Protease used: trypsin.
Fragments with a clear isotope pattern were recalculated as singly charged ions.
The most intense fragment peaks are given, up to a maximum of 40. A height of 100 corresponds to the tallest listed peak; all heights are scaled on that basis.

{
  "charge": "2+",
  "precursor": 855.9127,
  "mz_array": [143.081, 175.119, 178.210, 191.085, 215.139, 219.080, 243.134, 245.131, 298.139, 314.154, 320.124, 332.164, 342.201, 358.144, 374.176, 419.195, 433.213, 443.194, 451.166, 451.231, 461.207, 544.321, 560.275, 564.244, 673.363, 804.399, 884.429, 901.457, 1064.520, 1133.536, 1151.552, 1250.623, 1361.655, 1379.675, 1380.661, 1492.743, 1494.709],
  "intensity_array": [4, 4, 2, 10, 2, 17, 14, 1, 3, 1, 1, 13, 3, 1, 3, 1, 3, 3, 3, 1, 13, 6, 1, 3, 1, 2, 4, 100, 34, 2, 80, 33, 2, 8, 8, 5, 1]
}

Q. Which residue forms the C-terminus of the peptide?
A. R (arginine).

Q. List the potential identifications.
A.
1. SMLEVSYPMENGVVR | secure

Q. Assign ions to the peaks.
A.
mz,ion
175.119,y(1)
191.085,a(2)
215.139,internal LE-CO
219.080,b(2)
243.134,internal LE
245.131,internal ML
314.154,b(3)-H2O
332.164,b(3)
342.201,internal LEV
358.144,internal PME
374.176,internal MLE
433.213,a(4)
443.194,b(4)-H2O
451.231,y(8)++
461.207,b(4)
544.321,y(5)
560.275,b(5)
673.363,y(6)
804.399,y(7)
884.429,y(8)-NH3
901.457,y(8)
1064.520,y(9)
1133.536,y(10)-H2O
1151.552,y(10)
1250.623,y(11)
1361.655,y(12)-H2O
1379.675,y(12)
1492.743,y(13)

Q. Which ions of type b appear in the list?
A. b2, b3, b4 and b5.

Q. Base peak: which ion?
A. The ion y(8) gives the peak at m/z 901.457; it corresponds to the last 8 residues (PMENGVVR), charge 1+.

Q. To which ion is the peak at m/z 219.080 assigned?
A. mz=219.080; ion=b(2); description=the first 2 residues (SM), charge 1+